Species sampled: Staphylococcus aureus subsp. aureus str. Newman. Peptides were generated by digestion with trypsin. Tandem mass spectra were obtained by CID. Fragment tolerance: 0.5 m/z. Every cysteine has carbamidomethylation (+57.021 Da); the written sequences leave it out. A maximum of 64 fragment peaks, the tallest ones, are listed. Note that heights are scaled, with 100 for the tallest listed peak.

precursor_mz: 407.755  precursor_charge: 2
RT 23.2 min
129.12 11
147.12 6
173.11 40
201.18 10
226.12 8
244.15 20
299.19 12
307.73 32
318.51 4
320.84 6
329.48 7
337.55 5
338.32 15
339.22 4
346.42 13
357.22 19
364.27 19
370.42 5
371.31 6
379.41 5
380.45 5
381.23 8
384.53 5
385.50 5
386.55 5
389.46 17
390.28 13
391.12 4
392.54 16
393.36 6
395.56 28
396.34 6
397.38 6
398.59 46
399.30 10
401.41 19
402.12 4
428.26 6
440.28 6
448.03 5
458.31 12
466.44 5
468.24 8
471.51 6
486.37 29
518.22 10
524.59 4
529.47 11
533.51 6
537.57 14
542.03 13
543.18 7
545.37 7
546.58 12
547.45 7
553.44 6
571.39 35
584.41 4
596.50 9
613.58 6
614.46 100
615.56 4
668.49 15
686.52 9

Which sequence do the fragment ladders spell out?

The precursor ion (m/z 407.755, charge 2+) has a neutral mass of 813.495 Da.

The y series goes from the C-terminus, and its starting value is water plus a proton (19.018):
y1 147.12: +128.10 = K/Q
y2 244.15: +97.03 = P
y3 357.22: +113.07 = L/I
y4 486.37: +129.15 = E
y5 614.46: +128.09 = K/Q
Last y ion to whole peptide (MH+): 200.04 = a mass that would fit A + E, or L/I + S, or T + V

b series (read from the N-terminus; start 1.007, a proton):
b2 201.18: +200.17 = a mass that would fit A + E, or L/I + S, or T + V
b4 458.31: +257.13 = a mass that would fit A + W, or C(+57.02) + P, or E + K/Q, or R + T
b5 571.39: +113.08 = L/I
b6 668.49: +97.10 = P
Between the last b ion and the whole peptide (MH+ - H2O): 128.00 = K/Q

What the steps support is (200.17 Da)(K/Q)ELP(K/Q); they leave the rest open. Read L as L or I.

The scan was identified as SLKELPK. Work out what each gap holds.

200.17 Da is SL, whose residues add up to 200.116.
The whole peptide comes to 813.496 Da, against 813.495 measured.

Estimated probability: 99%
Assignments: 129.12 = y1-18, 147.12 = y1, 173.11 = a2, 201.18 = b2, 226.12 = y2-18, 244.15 = y2, 307.73 = y5(2+), 357.22 = y3, 364.27 = y6(2+), 398.59 = precursor-18(2+), 440.28 = b4-18, 458.31 = b4, 468.24 = y4-18, 486.37 = y4, 553.44 = b5-18, 571.39 = b5, 614.46 = y5, 615.56 = y5 13C, 668.49 = b6